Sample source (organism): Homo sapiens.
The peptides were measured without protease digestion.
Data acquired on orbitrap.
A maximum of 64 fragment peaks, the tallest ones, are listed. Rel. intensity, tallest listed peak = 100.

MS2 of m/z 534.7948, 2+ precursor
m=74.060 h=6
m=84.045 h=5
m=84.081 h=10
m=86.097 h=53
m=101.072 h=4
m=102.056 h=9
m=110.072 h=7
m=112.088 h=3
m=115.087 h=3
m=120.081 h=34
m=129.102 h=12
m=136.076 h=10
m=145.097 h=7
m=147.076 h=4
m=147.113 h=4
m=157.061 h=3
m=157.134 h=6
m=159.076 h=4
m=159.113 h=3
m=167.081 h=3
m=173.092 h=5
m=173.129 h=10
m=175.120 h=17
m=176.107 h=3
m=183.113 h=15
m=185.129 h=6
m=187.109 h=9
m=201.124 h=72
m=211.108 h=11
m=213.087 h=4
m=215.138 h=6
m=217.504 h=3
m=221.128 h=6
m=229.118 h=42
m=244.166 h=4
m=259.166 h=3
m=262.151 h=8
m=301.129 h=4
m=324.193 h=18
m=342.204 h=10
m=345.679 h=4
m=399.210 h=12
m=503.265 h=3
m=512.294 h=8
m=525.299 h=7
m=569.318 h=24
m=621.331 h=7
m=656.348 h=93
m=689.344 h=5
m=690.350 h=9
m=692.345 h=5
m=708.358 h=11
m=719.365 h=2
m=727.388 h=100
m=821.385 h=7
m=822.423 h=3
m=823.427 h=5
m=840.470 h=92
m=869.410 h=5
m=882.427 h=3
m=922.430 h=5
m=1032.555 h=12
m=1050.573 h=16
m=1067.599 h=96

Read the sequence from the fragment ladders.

The 2+ precursor ion, m/z 534.7948, has neutral mass 1067.575 Da.

From the C-terminus, the y series, with water plus one proton (19.018) as its origin:
y1 175.120: +156.102 = R
y2 262.151: +87.031 = S
y3 399.210: +137.059 = H
y4 512.294: +113.084 = L/I
y5 569.318: +57.024 = G
y6 656.348: +87.030 = S
y7 727.388: +71.040 = A
y8 840.470: +113.082 = L/I
Final y -> MH+: 228.11 = a gap that may be D + L/I, or E + V, or M + P (this step gives no order)

From a start of one proton (1.007), the b ions read from the N-terminal end:
b2 229.118: +228.111 = a gap that may be D + L/I, or E + V, or M + P (this step gives no order)
b3 342.204: +113.086 = L/I

From these steps alone: [228.111]LASGLHSR. L = Leu or Ile.

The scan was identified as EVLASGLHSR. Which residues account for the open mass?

228.111 Da is EV, whose residues add up to 228.111.
Total: 1067.572 Da calculated, 1067.575 Da from the precursor.

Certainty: firm, 99%
Interpreted peaks:
m/z 84.045: immonium E-H2O
m/z 86.097: immonium L/I
m/z 102.056: a1
m/z 110.072: immonium H
m/z 112.088: immonium R-NH3
m/z 157.134: int LA-CO
m/z 159.076: int AS
m/z 175.120: y1
m/z 185.129: int LA
m/z 201.124: a2
m/z 211.108: b2-H2O
m/z 229.118: b2
m/z 262.151: y2
m/z 324.193: b3-H2O
m/z 342.204: b3
m/z 399.210: y3
m/z 512.294: y4
m/z 569.318: y5
m/z 656.348: y6
m/z 727.388: y7
m/z 840.470: y8